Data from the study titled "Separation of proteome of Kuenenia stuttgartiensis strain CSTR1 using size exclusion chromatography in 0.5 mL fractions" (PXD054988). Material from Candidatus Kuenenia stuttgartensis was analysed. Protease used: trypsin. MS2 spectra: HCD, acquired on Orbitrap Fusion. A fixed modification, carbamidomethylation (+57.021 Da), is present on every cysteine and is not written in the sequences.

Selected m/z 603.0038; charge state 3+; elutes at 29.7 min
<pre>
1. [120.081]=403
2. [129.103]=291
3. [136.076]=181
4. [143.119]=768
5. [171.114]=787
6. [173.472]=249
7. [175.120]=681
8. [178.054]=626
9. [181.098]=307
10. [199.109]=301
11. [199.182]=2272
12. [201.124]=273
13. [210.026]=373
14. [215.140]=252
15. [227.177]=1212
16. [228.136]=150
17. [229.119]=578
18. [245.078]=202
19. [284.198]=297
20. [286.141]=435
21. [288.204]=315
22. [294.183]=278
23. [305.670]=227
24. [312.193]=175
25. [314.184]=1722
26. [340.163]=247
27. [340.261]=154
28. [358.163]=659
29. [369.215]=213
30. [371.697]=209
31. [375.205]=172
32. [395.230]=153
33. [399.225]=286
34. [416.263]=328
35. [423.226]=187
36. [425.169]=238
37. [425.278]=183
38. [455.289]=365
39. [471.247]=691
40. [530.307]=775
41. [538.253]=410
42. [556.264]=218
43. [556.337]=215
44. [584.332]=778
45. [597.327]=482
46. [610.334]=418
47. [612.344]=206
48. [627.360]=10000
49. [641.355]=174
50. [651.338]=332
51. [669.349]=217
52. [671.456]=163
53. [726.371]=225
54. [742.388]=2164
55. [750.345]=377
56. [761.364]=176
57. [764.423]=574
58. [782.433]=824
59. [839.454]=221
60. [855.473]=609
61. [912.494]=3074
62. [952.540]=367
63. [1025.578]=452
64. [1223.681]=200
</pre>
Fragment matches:
m/z 175.120: y1 +R
m/z 288.204: y2 +I
m/z 416.263: y3 +Q
m/z 530.307: y4 +N
m/z 627.360: y5 +P
m/z 314.184: y5^2
m/z 742.388: y6 +D
m/z 371.697: y6^2
m/z 855.473: y7 +L
m/z 912.494: y8 +G
m/z 1025.578: y9 +I
m/z 1223.681: y11 +PT
m/z 612.344: y11^2
m/z 227.177: b2 +LI
m/z 340.261: b3 +L
m/z 455.289: b4 +D
m/z 584.332: b5 +E
m/z 782.433: b7 +PT
m/z 952.540: b9 +IG
m/z 610.334: y5-NH3
m/z 305.670: y5-NH3^2
m/z 764.423: b7-H2O
m/z 199.182: a2
m/z 556.337: a5
m/z 597.327: prec-NH3^3
m/z 143.119: int. IG-CO
m/z 171.114: int. IG
m/z 181.098: int. PT-H2O
m/z 199.109: int. PT
m/z 201.124: int. LD-CO
m/z 215.140: int. TI
m/z 229.119: int. LD
m/z 245.078: int. DE
m/z 284.198: int. IGL
m/z 286.141: int. GLD
m/z 294.183: int. PTI-H2O
m/z 312.193: int. PTI
m/z 340.163: int. PNQ
m/z 358.163: int. LDE
m/z 369.215: int. PTIG
m/z 399.225: int. IGLD
m/z 471.247: int. ILDE
Potential peptides:
* LILDEPTIGLDPNQIR - 99%
Calculated mass: 1805.9887 Da
Mass error: +0.5 ppm
Matched intensity: 86%
Bond coverage: 13 of 15
Protein: Putative ABC-type transport system (ATPase component) (KsCSTR_20420, Q1Q2T1)
Position in protein: 154-169
Neutral mass: 1805.990 Da
Residues whose order the peaks leave open: P6-T7